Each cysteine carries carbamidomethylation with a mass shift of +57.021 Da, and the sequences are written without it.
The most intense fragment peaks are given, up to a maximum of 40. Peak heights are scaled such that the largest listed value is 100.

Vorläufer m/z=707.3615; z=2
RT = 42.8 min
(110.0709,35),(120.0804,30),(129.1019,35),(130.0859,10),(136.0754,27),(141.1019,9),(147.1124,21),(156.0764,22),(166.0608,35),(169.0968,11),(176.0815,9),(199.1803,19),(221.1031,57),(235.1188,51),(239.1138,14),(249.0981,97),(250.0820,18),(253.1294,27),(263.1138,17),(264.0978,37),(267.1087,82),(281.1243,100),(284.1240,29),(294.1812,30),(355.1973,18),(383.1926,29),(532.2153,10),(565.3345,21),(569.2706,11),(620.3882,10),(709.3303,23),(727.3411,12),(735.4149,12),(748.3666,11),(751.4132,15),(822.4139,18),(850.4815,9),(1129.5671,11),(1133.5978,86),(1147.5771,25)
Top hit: E[+14.0157]HPADVWGTIFK, 0.85
Formula: C67H96N16O18 | Monoisotopic mass: 1412.7089 Da | Precursor mass error: -0.3 ppm | Bonds covered: 6 of 11 | Precursor neutral mass: 1412.708 Da | Residues whose order the peaks leave open: E1-H2, P3-D5, G8-I10
Ions assigned: Imm-H 110.0709, Imm-F 120.0804, y1-H2O 129.1019, y1-NH3 130.0859, y1 147.1124, a2 253.1294, b2-H2O 263.1138, b2 281.1243, int. PAD 284.1240, y2 294.1812, int. PADV 383.1926, y5 565.3345, int. PADVW 569.2706, y6 751.4132, y7 850.4815, y10 1133.5978

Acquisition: Sample from Prevotella intermedia ATCC 25611 = DSM 20706. Conditions of this sample: strain: ATCC 25611; medium: brain-heart infusion and tryptic soy broth with hemin, vitamin K and cysteine; time: 24 h growth. The proteins underwent trypsin digestion. Instrument for these spectra: Orbitrap Fusion Lumos.